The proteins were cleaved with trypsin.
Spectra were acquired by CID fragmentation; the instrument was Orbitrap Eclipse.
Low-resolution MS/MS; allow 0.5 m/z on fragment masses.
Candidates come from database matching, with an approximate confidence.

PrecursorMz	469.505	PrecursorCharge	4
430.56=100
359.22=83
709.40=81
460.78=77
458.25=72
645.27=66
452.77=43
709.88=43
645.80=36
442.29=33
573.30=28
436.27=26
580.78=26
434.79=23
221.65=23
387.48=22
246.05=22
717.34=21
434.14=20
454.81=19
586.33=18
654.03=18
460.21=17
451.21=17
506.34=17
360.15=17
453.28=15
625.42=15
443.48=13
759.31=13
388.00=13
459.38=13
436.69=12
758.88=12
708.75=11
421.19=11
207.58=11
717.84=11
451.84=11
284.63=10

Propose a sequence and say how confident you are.
(+304.21)-HAC(+57.02)RPYAEQVIAR
Conf.: 99%

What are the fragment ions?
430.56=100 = b8(3+)
359.22=83 = y3
709.40=81 = b9(2+)
460.78=77 = ?
458.25=72 = y4
645.27=66 = ?
452.77=43 = ?
709.88=43 = ?
645.80=36 = b8(2+)
442.29=33 = b1
573.30=28 = ?
436.27=26 = ?
580.78=26 = b7(2+)
434.79=23 = ?
221.65=23 = b1(2+)
387.48=22 = ?
246.05=22 = y2
717.34=21 = y12(2+)
434.14=20 = ?
454.81=19 = ?
586.33=18 = y5
654.03=18 = ?
460.21=17 = ?
451.21=17 = ?
506.34=17 = ?
360.15=17 = y3 M+1
453.28=15 = ?
625.42=15 = ?
443.48=13 = b1 M+1
759.31=13 = b10(2+)
388.00=13 = ?
459.38=13 = y4 M+1
436.69=12 = ?
758.88=12 = ?
708.75=11 = ?
421.19=11 = ?
207.58=11 = ?
717.84=11 = ?
451.84=11 = ?
284.63=10 = ?